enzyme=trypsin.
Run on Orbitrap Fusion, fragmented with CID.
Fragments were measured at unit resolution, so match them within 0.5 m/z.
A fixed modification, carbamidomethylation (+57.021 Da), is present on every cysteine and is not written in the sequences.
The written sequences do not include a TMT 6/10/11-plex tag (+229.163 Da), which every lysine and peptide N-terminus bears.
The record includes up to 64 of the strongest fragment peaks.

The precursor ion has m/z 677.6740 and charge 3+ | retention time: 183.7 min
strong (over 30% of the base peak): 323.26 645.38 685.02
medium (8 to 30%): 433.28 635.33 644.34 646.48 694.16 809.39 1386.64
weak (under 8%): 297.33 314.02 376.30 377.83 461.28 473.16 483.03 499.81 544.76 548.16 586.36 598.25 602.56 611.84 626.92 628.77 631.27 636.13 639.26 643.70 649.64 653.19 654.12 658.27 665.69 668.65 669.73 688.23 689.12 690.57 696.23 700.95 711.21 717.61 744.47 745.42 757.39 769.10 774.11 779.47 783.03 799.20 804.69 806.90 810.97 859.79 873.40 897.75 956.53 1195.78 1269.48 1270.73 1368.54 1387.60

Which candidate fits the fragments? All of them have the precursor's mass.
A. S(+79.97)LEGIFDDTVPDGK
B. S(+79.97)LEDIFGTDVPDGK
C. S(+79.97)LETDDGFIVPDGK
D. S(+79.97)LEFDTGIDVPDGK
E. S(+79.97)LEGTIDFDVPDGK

A - S(+79.97)LEGIFDDTVPDGK. Ion types: b and y; matched: 13 for A, 9 for B, 9 for C, 9 for D and 11 for E.

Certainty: 99%
Ion assignments: {"323.26": "y4++", "376.30": "y1", "433.28": "y2", "544.76": "b8-H3PO4++", "598.25": "b4-H3PO4", "611.84": "y9++", "635.33": "b9-H2O++", "639.26": "b3", "644.34": "b9++", "685.02": "b10-H2O++", "694.16": "b10++", "696.23": "b4", "744.47": "y5", "809.39": "b5", "956.53": "b6", "1386.64": "b10", "1387.60": "b10 iso1"}